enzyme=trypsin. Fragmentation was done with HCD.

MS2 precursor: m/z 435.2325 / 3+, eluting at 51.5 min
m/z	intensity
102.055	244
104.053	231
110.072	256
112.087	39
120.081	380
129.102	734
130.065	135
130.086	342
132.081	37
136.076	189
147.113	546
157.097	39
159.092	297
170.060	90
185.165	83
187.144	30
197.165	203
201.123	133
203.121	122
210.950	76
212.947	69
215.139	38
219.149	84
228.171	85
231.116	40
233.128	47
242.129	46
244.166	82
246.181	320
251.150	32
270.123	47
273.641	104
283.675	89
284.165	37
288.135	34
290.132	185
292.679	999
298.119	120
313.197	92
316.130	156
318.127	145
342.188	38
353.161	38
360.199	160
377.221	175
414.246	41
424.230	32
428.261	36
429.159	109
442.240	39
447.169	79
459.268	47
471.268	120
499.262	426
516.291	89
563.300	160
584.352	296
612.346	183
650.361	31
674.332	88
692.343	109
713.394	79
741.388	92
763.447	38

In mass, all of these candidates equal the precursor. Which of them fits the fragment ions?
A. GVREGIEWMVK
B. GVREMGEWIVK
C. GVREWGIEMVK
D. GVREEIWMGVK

A, GVREGIEWMVK.

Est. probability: 0.99
Ion assignments:
102.06,immonium E
104.05,immonium M
112.09,immonium R-NH3
129.10,a2+
130.09,y1-NH3+
147.11,y1+
157.10,b2+
159.09,immonium W
203.12,int(MV-CO)
228.17,y2-H2O+
231.12,int(MV)
246.18,y2+
273.64,y4-NH3++
288.14,int(EW-CO)
290.13,int(WM-CO)
298.12,int(EW-H2O)
313.20,b3+
316.13,int(EW)
318.13,int(WM)
377.22,y3+
414.25,a4+
424.23,b4-H2O+
429.16,int(EWM-H2O)
442.24,b4+
447.17,int(EWM)
471.27,a5+
499.26,b5+
563.30,y4+
584.35,a6+
612.35,b6+
674.33,y5-H2O+
692.34,y5+
713.39,a7+
741.39,b7+